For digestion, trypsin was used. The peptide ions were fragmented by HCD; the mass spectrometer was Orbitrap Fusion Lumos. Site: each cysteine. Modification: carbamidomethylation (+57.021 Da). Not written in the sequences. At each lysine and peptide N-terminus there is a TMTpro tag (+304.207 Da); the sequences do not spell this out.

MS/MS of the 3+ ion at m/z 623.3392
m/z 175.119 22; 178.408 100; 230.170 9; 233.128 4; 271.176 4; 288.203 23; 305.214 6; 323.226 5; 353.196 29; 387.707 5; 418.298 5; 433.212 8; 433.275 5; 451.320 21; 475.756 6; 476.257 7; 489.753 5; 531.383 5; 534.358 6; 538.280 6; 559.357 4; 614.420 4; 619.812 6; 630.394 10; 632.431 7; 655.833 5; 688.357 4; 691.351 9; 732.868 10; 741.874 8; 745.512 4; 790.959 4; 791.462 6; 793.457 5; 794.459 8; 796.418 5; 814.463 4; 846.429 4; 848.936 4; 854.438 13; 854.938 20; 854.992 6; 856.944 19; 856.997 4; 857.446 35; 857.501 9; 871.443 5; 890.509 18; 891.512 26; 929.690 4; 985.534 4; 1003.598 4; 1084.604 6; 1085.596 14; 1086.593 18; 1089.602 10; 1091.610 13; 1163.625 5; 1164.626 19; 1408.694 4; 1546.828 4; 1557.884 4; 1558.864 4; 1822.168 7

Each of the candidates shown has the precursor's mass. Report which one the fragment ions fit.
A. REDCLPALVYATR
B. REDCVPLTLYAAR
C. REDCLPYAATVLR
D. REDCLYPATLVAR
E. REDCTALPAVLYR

C, sequence REDCLPYAATVLR. Matched ions (b and y): 9 for A, 5 for B, 13 for C, 10 for D and 5 for E.

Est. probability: 0.99
Interpreted peaks: 175.12: y(1)+, 271.18: y(2)-NH3+, 288.20: y(2)+, 305.21: whole tag, 353.20: b(3)++, 433.21: b(4)++, 489.75: b(5)++, 538.28: b(6)++, 559.36: y(5)+, 619.81: b(7)++, 630.39: y(6)+, 688.36: b(3)-NH3+, 793.46: y(7)+, 890.51: y(8)+, 1003.60: y(9)+, 1163.63: y(10)+